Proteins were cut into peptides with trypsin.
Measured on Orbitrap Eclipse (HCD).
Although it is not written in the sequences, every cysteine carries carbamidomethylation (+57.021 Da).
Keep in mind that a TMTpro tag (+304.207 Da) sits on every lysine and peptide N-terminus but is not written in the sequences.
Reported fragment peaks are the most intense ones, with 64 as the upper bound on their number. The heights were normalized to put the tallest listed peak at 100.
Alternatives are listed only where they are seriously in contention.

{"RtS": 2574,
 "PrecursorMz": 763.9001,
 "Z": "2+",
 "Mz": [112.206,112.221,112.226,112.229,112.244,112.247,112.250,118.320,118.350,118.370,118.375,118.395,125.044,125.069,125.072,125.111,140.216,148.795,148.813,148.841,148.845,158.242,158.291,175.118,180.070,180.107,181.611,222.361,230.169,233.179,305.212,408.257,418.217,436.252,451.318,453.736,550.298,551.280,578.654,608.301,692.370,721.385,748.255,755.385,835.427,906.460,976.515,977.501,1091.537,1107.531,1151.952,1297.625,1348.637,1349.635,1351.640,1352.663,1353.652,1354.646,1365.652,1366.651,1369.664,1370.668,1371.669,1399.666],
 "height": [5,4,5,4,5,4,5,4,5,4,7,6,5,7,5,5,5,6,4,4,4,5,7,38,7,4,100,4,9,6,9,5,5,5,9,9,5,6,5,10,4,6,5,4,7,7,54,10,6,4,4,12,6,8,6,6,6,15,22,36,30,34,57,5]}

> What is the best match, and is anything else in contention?
1. MDGINAAFLDR | 99%

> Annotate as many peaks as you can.
175.118 y1+, 305.212 whole tag, 408.257 a1+, 436.252 b1+, 550.298 y4+, 551.280 b2+, 608.301 b3+, 692.370 y6+, 721.385 b4+, 755.385 p-NH3++, 835.427 b5+, 906.460 b6+, 976.515 y9+, 977.501 b7+, 1091.537 y10+, 1107.531 b8-NH3+

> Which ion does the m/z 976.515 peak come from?
At m/z 976.515 the ion is y9+, which denotes the last 9 residues (GINAAFLDR), charge 1+.